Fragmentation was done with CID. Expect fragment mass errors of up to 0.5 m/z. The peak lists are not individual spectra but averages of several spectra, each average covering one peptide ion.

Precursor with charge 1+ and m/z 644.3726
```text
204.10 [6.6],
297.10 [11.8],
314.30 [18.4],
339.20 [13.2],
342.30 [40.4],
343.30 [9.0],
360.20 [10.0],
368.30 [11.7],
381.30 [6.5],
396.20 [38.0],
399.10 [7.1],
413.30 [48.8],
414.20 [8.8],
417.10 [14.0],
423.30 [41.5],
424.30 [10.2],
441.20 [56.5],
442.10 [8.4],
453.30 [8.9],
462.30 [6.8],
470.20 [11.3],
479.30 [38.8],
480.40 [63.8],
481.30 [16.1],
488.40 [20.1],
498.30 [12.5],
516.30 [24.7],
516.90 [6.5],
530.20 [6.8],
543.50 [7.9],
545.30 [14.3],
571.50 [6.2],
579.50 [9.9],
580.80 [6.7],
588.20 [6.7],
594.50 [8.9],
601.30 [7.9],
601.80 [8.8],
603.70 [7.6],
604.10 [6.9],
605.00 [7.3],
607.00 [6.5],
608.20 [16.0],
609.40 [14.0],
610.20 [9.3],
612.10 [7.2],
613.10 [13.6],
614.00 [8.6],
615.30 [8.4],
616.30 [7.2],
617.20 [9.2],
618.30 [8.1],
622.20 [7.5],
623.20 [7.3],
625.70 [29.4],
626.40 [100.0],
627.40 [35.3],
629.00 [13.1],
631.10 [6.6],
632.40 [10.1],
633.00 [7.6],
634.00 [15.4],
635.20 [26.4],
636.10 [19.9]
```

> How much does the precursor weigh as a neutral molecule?
First m/z − 1.00728, then × 1: 643.365 Da.

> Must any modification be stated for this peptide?
None.

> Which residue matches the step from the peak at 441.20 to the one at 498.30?
The observed gap, 57.10, agrees with the residue mass of glycine (G), 57.02.

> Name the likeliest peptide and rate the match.
#1 VGAGGVGK	0.99

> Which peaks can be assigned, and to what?
626.40 -> p-H2O+; 480.40 -> b_7-H2O+; 441.20 -> b_6+; 413.30 -> a_6+; 423.30 -> b_6-H2O+; 342.30 -> b_5+; 488.40 -> y_6+; 481.30 -> b_7-H2O+ 13C; 545.30 -> y_7+; 498.30 -> b_7+; 424.30 -> b_6-H2O+ 13C; 360.20 -> y_4+; 442.10 -> b_6+ 13C

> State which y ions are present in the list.
y4, y6 and y7.

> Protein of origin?
GTPase HRas (HRAS, P01112), residues 9 to 16 (not unique: other genes encoding it, 2).

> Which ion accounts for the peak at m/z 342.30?
m/z 342.30 is assigned as b_5+, that is, the first 5 residues (VGAGG), charge 1+.

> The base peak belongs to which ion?
Ion: p-H2O+. m/z: 626.40. Corresponds to the whole peptide after loss of water.